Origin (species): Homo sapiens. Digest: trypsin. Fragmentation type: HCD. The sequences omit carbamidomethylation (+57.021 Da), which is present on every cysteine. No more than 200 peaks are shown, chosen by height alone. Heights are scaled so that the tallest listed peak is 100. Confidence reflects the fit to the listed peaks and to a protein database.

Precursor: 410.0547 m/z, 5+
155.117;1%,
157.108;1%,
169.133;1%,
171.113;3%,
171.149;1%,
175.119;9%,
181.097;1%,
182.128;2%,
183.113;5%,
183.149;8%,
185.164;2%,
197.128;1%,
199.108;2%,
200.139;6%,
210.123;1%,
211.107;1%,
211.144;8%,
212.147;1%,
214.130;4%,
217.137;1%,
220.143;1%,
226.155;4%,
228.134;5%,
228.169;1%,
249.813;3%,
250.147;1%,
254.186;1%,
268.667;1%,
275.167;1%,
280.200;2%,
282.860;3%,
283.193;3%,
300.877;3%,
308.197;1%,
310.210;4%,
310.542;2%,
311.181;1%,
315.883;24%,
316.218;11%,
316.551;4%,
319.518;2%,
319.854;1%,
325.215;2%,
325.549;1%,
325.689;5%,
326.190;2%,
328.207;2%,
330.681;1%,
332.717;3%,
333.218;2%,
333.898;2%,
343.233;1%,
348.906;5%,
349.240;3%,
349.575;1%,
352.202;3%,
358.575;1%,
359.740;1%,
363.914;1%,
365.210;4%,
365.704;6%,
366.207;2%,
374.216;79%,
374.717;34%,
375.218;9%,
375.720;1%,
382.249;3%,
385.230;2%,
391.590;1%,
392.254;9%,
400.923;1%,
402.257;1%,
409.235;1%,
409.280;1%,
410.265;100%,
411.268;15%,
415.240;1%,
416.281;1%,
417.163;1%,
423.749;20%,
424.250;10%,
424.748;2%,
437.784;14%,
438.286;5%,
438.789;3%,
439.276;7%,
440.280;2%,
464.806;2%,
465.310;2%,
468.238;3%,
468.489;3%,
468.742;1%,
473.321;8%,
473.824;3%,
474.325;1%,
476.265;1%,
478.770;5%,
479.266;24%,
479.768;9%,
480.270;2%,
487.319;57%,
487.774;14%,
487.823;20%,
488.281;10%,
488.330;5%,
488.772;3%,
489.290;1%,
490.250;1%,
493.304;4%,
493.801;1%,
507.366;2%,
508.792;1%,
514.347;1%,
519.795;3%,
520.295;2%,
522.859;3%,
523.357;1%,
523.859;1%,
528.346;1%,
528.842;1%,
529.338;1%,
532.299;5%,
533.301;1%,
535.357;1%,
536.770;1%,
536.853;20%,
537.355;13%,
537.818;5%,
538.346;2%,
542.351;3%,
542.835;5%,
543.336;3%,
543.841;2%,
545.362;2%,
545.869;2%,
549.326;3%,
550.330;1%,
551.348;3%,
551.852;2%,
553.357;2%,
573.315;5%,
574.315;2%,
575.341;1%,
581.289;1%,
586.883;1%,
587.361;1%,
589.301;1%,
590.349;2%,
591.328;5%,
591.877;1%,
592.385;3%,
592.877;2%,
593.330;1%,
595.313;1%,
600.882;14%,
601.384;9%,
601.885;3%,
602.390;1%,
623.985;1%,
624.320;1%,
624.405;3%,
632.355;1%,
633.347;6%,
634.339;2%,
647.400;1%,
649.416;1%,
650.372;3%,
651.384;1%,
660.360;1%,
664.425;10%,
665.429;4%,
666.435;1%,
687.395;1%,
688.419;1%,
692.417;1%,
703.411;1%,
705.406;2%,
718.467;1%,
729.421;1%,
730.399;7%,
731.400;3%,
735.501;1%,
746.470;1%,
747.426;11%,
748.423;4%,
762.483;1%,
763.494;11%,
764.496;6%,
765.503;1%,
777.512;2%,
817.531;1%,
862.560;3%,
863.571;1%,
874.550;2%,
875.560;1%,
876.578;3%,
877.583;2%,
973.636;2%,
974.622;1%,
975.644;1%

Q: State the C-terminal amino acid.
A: The residue is arginine (R).

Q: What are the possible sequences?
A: RGPKPKPLVVQVPTFARR (confident, 99%)

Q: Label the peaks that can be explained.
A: y1 175.119; y3 402.257; y4 549.326; y4++ 275.167; y5 650.372; y5++ 325.689; y6 747.426; y6++ 374.216; y6+++ 249.813; y7++ 423.749; b2 214.130; b3 311.181; b4 439.276; b4++ 220.143; b5++ 268.667; b6 664.425; b6++ 332.717; b8++ 437.784; b9 973.636; b9++ 487.319; b9+++ 325.215; b10++ 536.853; b11++ 600.882; b11+++ 400.923; y1-H2O 157.108; y3-NH3 385.230; y4-NH3 532.299; y5-NH3 633.347; y6-H2O 729.421; y6-NH3 730.399; y6-H2O++ 365.210; y6-NH3++ 365.704; y7-NH3++ 415.240; y8-H2O++ 478.770; y8-NH3++ 479.266; b6-NH3 647.400; b11-H2O++ 591.877; int(VP-CO) 169.133; int(PT-CO) 171.113; int(PT-H2O) 181.097; int(PL-CO) 183.149; int(VP) 197.128; int(PT) 199.108; int(VQ-CO) 200.139; int(PL) 211.144; int(PK) 226.155; int(VQ) 228.134; int(PLV) 310.210; int(PLVV) 409.280; int(TFAR) 476.265; int(PKPLV) 535.357; int(PTFAR) 573.315; int(PL) M+1 212.147; y6+++ M+1 250.147; b9+++ M+1 325.549; y5++ M+1 326.190; b6++ M+1 333.218; y6-NH3++ M+1 366.207; y6++ M+1 374.717; y6++ M+2 375.218; y6++ M+3 375.720; y7++ M+1 424.250; y7++ M+2 424.748; b8++ M+1 438.286; b8++ M+2 438.789; b4 M+1 440.280; y8-NH3++ M+1 479.768; y8-NH3++ M+2 480.270; b9++ M+1 487.823; y4-NH3 M+1 533.301; b10++ M+1 537.355; y4 M+1 550.330; int(PTFAR) M+1 574.315; b11++ M+1 601.384; b11++ M+2 601.885; b11++ M+3 602.390; b6 M+1 665.429; b6 M+2 666.435; y6-NH3 M+1 731.400; y6 M+1 748.423

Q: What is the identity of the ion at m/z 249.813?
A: That peak, m/z 249.813, is y6+++: the last 6 residues (PTFARR), charge 3+.

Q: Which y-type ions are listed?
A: y1, y3, y4, y5, y6 and y7.

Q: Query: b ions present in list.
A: b2, b3, b4, b5, b6, b8, b9, b10 and b11.